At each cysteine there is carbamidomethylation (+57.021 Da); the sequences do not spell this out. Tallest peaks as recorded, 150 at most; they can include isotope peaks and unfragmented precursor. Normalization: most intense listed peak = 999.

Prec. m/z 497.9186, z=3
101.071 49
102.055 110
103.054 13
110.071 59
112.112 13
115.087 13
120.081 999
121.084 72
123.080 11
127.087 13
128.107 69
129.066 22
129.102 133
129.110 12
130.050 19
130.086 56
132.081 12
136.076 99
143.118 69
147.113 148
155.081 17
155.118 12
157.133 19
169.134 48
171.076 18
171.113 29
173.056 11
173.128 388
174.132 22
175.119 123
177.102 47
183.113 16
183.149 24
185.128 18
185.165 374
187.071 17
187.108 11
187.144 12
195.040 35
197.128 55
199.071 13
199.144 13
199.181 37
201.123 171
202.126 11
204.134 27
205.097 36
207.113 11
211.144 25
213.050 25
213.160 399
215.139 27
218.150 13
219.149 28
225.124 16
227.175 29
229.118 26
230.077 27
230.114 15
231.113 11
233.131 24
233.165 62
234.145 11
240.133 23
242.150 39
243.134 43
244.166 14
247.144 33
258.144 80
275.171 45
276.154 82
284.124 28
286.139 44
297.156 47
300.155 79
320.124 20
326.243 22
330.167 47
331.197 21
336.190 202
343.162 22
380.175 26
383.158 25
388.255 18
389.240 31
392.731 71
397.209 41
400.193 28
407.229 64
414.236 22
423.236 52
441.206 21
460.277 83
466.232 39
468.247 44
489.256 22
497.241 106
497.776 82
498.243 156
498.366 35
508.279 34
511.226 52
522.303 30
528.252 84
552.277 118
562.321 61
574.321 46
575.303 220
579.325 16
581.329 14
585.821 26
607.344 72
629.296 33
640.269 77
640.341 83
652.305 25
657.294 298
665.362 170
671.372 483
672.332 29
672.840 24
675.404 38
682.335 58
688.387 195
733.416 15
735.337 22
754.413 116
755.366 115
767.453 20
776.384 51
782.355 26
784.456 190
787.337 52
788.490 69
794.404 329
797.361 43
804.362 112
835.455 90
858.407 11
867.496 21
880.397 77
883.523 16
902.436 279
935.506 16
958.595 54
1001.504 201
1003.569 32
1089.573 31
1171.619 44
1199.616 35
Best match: QRDQEFLDAIEK - confident, 99%
Elemental formula: C64H102N18O23
Error: -1.7 ppm
Intensity explained: 30%
Cleavages seen: 9 of 11
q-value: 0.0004
Annotated peaks: 101.07 = a1, 102.06 = E immonium, 120.08 = F immonium, 121.08 = F immonium M+1, 129.10 = y1-H2O, 130.09 = y1-NH3, 147.11 = y1, 258.14 = y2-H2O, 276.15 = y2, 300.16 = internal LDA, 389.24 = y3, 400.19 = b3, 460.28 = y4, 511.23 = b4-NH3, 528.25 = b4, 575.30 = y5, 629.30 = a5, 640.27 = b5-NH3, 657.29 = b5, 688.39 = y6, 787.34 = b6-NH3, 804.36 = b6, 835.46 = y7

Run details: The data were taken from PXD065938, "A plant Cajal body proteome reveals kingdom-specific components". organism=Nicotiana benthamiana. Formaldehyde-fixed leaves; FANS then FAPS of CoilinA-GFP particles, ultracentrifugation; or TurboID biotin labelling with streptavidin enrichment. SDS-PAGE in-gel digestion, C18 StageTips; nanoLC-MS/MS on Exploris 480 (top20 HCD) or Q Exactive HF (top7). Recorded for this sample: material: leaf nuclear fractions and isolated Cajal bodies; extract: fluorescence-activated sorted nuclei and particles, crosslink reversed; method: label-free, Orbitrap Exploris 480, top20 HCD; pooled peak list. The proteins were cleaved with trypsin. Note that fragments of known charge are reported as if singly charged.